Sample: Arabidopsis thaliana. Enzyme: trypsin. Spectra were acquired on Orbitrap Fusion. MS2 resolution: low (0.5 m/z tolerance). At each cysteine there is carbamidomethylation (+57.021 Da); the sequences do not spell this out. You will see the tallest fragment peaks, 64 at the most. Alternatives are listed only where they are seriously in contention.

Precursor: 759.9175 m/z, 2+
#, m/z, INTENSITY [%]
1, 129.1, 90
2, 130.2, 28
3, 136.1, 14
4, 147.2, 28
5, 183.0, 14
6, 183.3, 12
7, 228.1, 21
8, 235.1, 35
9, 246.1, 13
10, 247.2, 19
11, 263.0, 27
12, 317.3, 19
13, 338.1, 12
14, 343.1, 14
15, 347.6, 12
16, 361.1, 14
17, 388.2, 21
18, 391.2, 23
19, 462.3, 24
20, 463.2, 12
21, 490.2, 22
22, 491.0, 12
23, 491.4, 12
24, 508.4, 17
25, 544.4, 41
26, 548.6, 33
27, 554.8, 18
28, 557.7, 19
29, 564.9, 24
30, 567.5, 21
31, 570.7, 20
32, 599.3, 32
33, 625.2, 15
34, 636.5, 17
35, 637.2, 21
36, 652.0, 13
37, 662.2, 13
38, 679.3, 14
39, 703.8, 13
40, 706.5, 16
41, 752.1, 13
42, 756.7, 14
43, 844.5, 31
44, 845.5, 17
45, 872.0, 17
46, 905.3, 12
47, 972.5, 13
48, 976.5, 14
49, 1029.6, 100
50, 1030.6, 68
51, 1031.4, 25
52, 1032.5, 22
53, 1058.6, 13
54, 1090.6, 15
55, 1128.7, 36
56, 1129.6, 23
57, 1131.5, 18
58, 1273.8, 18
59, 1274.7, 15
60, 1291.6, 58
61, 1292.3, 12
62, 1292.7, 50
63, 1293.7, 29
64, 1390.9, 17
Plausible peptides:
1. KVYVGQGQDGVAAVK	almost certain
Mods: none
Chemical formula: C67H111N19O21
Calculated mass: 1517.8202 Da
Intensity explained: 47%
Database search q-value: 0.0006
Identified fragments:
m/z 129.1: y1-H2O
m/z 136.1: immonium Y
m/z 147.2: y1
m/z 228.1: b2
m/z 246.1: y2
m/z 317.3: y3
m/z 388.2: y4
m/z 391.2: b3
m/z 462.3: a4
m/z 490.2: b4
m/z 544.4: y6
m/z 564.9: y12++
m/z 844.5: y9
m/z 845.5: y9 M+1
m/z 972.5: y10
m/z 1029.6: y11
m/z 1030.6: y11 M+1
m/z 1128.7: y12
m/z 1129.6: y12 M+1
m/z 1131.5: b11
m/z 1291.6: y13